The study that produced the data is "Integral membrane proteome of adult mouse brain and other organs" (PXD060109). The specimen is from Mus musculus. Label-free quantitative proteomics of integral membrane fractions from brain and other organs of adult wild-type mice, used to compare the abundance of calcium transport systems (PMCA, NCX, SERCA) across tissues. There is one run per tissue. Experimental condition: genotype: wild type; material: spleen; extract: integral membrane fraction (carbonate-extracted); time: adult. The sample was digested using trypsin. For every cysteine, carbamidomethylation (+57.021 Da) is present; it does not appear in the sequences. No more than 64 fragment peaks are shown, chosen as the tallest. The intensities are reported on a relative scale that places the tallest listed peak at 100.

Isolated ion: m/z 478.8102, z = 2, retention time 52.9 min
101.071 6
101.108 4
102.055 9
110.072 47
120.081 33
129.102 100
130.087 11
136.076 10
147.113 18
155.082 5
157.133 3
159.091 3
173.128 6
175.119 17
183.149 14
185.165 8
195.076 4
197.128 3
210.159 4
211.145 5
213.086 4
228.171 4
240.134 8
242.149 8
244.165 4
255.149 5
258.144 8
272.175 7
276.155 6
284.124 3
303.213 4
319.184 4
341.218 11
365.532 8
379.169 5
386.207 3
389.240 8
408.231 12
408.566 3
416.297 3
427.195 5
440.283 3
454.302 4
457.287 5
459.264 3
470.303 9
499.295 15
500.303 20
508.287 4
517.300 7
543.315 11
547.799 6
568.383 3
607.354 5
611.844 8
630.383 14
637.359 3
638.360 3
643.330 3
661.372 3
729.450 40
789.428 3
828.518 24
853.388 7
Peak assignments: 147.11 [y1], 276.16 [y2], 389.24 [y3], 517.30 [y4], 630.38 [y5], 729.45 [y6], 828.52 [y7], 228.17 [b2], 568.38 [b5], 129.10 [y1-18], 130.09 [y1-17], 258.14 [y2-18], 210.16 [b2-18], 211.15 [b2-17], 101.11 [a1], 341.22 [VLQ internal], 454.30 [VLQL internal], 101.07 [Q immonium], 102.06 [E immonium]
Ranking: {"KVVLQLEK": "99%"}
PTMs: none
Elemental formula: C44H81N11O12
Theoretical neutral mass: 955.6066 Da
Intensity explained: 45%
Bond coverage: 7 of 7
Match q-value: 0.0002
Source protein: Inositol polyphosphate-5-phosphatase A (Inpp5a, Q7TNC9)
Position in protein: 276-283
Taxon: Mus musculus
Neutral mass: 955.606 Da